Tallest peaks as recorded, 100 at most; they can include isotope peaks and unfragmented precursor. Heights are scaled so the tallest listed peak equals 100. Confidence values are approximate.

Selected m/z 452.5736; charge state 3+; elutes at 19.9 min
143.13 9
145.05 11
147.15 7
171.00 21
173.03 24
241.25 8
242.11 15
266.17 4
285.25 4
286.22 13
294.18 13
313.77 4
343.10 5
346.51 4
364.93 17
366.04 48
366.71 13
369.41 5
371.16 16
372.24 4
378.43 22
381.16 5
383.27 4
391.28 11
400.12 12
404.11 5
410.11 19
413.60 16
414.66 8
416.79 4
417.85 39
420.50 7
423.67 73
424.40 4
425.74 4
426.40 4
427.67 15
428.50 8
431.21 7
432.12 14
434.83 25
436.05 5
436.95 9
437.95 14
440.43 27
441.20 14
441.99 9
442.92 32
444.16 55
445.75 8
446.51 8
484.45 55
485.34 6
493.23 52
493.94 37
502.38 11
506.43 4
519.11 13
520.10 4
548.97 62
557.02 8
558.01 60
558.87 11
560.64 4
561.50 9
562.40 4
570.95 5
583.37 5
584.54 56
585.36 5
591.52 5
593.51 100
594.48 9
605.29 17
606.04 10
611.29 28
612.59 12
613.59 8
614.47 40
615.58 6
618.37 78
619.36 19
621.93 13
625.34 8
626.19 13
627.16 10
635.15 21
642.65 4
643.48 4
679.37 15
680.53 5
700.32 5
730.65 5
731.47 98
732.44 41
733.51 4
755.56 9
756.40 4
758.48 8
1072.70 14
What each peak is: 147.15 (y1 +K), 431.21 (y3 +FH), 502.38 (y4 +A), 366.04 (y6(2+) +EV), 444.16 (y7(2+) +R), 493.23 (y8(2+) +V), 558.01 (y9(2+) +E), 593.51 (y10(2+) +A), 621.93 (y11(2+) +G), 171.00 (b2 +[+26.0157]-SG), 242.11 (b3 +A), 371.16 (b4 +E), 626.19 (b6 +VR), 313.77 (b6(2+)), 755.56 (b7 +E), 378.43 (b7(2+)), 427.67 (b8(2+) +V), 1072.70 (b10 +AF), 605.29 (b11(2+) +H), 266.17 (y2-18), 583.37 (y5-18), 372.24 (b4 13C), 756.40 (b7 13C)
Match: [+26.0157]-SGAEVREVAFHK
How sure: 0.85
Not ruled out: nothing close
Theoretical neutral mass: 1354.6993 Da; Matched intensity: 29%; Cleavages seen: 11 of 11; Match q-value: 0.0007; Protein's organism: Bacillus subtilis; Observed mass: 1354.699 Da; Residues the ladder does not order: none

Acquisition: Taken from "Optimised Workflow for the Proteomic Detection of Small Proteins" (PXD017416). Source organism: Bacillus subtilis subsp. subtilis str. 168. Sample details: strain: 168 trp+; material: cells (intracellular proteins); extract: Lys-C digest; method: LTQ Orbitrap Elite, CID. Fragmentation type: CID. Fragment masses are of low resolution, good to about 0.5 m/z.